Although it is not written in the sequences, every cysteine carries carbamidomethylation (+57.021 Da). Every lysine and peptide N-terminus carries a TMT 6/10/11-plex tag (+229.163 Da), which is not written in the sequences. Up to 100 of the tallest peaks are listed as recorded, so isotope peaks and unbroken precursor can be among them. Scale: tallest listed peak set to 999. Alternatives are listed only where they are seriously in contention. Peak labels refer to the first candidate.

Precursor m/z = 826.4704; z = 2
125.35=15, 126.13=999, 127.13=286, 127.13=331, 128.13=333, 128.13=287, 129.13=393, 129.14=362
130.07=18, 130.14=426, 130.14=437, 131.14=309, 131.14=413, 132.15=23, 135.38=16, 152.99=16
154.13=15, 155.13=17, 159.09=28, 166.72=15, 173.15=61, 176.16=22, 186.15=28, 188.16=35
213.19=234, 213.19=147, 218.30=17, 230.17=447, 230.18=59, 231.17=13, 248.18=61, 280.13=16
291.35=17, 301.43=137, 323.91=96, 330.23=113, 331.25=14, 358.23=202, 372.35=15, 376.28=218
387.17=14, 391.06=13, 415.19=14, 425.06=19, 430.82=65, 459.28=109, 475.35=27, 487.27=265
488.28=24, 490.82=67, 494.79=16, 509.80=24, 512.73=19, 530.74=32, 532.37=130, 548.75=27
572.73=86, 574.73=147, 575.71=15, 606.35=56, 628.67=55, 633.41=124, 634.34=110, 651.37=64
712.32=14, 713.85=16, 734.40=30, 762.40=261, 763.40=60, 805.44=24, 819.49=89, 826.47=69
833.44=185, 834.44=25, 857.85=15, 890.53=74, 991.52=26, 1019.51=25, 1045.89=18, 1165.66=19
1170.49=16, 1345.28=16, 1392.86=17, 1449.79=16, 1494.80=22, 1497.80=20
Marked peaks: [(126.13, "reporter"), (127.13, "reporter"), (127.13, "reporter"), (128.13, "reporter"), (128.13, "reporter"), (129.13, "reporter"), (129.14, "reporter"), (130.14, "reporter"), (130.14, "reporter"), (131.14, "reporter"), (131.14, "reporter"), (132.15, "reporter isotope"), (159.09, "imm(W)"), (230.17, "cleaved tag"), (231.17, "cleaved tag isotope"), (330.23, "a1"), (358.23, "b1"), (376.28, "y1"), (459.28, "a2"), (475.35, "y2"), (487.27, "b2"), (488.28, "b2 isotope"), (509.80, "y7²⁺"), (532.37, "y3"), (606.35, "a3"), (633.41, "y4"), (634.34, "b3"), (734.40, "a4"), (762.40, "b4"), (763.40, "b4 isotope"), (805.44, "a5"), (819.49, "y5"), (826.47, "precursor²⁺"), (833.44, "b5"), (834.44, "b5 isotope"), (890.53, "y6"), (991.52, "a6"), (1019.51, "b6"), (1165.66, "y8")]
Shortlist:
1. QEFQAWTGVK - 99%
Elemental formula: C71[13C]8H120N16[15N]2O20
Theoretical neutral mass: 1650.9135 Da
Explained intensity: 80%
Bond coverage: 9 of 9
Protein match: MAP6 domain-containing protein 1 (Map6d1, Q14BB9)
Taxon: Mus musculus
Neutral mass: 1650.926 Da
Residues the ladder does not order: none

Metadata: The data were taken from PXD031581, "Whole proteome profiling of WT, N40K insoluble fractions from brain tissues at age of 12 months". The specimen is from Mus musculus. Recorded for this sample: run type: fraction series; material: hippocampus; time: 12 months of age; extract: RIPA-insoluble fraction (8 M urea, 2% SDS); tmt mix: wild type and N40K transgenic; fraction: 15. The protease used was trypsin. The instrument was Q Exactive HF, and the fragmentation method was HCD.